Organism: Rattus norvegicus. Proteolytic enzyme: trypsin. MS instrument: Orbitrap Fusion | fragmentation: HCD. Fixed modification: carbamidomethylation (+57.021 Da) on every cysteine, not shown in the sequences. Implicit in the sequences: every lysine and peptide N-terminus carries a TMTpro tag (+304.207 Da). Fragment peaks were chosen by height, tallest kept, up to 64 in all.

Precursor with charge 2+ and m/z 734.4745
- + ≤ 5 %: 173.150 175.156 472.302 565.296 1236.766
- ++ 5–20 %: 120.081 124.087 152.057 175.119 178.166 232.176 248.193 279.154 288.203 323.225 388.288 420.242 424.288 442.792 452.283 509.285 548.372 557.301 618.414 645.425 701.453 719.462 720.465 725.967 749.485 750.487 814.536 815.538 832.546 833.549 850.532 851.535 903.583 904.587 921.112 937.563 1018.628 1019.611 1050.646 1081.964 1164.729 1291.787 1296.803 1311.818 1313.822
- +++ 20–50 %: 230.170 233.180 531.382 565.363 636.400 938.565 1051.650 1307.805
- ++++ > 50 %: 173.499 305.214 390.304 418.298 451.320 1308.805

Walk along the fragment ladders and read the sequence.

The neutral mass calculated from the precursor m/z 734.4745 and charge 2+ is 1466.934 Da.

The y ladder begins at 19.018 (water plus a proton) and is read from the C-terminus:
y1 451.320: +432.302 = K(+304.21)
y2 565.363: +114.043 = N
y3 636.400: +71.037 = A
y4 749.485: +113.085 = L/I
y5 850.532: +101.047 = T
y6 937.563: +87.031 = S
y7 1050.646: +113.083 = L/I
Step from the last y ion to MH+: 417.30 = L/I with the terminal +304.21

b ladder, read from the N-terminal end, beginning with a proton (1.007):
b1 418.298: +417.291 = L/I with the terminal +304.21
b2 531.382: +113.084 = L/I
b3 618.414: +87.032 = S
b4 719.462: +101.048 = T
b5 832.546: +113.084 = L/I
b6 903.583: +71.037 = A
How far from the last b ion to MH+ minus water? 546.35 = maybe K(+304.21) + N; order not shown

Match = IISTLANK, mass (calc.) = 1466.932 Da. The steps do not tell L from I, so the letters chosen there are not shown by the ladders.

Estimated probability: 99%
Peak assignments:
whole tag	305.214
a1	390.304
b1	418.298
y1	451.320
b2	531.382
y2	565.363
b3	618.414
y3	636.400
b4-H2O	701.453
b4	719.462
prec-NH3++	725.967
y4	749.485
b5-H2O	814.536
b5	832.546
y5	850.532
b6	903.583
y6	937.563
y7	1050.646